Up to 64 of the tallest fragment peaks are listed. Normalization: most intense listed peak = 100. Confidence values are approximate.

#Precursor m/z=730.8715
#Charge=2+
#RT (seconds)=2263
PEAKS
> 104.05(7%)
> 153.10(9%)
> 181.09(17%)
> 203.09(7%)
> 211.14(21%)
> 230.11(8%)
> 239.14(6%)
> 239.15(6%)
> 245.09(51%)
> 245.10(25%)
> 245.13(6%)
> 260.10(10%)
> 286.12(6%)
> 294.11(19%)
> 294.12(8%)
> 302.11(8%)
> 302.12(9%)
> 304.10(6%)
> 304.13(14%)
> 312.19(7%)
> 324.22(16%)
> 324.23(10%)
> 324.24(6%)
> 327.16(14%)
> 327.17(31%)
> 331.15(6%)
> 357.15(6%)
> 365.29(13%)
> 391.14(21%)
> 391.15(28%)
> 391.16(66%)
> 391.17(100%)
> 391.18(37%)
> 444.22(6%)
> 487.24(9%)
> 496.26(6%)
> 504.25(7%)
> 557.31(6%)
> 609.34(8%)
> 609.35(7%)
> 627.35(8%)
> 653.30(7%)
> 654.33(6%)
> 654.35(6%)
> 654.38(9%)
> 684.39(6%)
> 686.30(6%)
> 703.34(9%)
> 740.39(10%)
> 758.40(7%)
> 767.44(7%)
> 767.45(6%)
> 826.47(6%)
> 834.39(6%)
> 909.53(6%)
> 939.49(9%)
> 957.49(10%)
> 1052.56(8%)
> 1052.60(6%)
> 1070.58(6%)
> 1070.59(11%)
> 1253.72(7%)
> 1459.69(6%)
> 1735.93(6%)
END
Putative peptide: MATPLLMQALPM(+15.99)GA
P(correct): 99%
Modified residues: oxidation on M12
Elemental formula: C63H109N15O18S3
Calculated monoisotopic mass: 1459.7237 Da
Intensity explained: 39%
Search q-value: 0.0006
From protein: HLA class II histocompatibility antigen gamma chain (CD74, P04233)
Location: 109-122
Order taken from the database: M1-A2, P4-L6, Q8-A9, M12-A14
Annotation:
294.11  y3
391.17  y4
504.25  y5
703.34  y7
834.39  y8
203.09  b2
304.13  b3
627.35  b6
758.40  b7
957.49  b9
1070.58  b10
230.11  y3-CH4SO
327.17  y4-CH4SO
686.30  y7-NH3
286.12  b3-H2O
496.26  b5-H2O
609.35  b6-H2O
740.39  b7-H2O
939.49  b9-H2O
1052.56  b10-H2O
302.12  internal PM(+15.99)G
312.19  internal TPL
324.23  internal PLL
331.15  internal MQA
104.05  Imm-M

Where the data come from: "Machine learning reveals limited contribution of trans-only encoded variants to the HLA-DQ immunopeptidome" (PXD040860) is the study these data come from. The sample originates from Homo sapiens. Experimental condition: run type: fraction series; strain: IHW09023; material: HLA-homozygous B lymphoblastoid cells; medium: RPMI with 15% fetal bovine serum and sodium pyruvate; extract: HLA-DQ-bound peptides (SPVL3 antibody affinity eluate); fraction: RP-HPLC fraction 26. No protease was added before measurement. The instrument was TripleTOF 5600.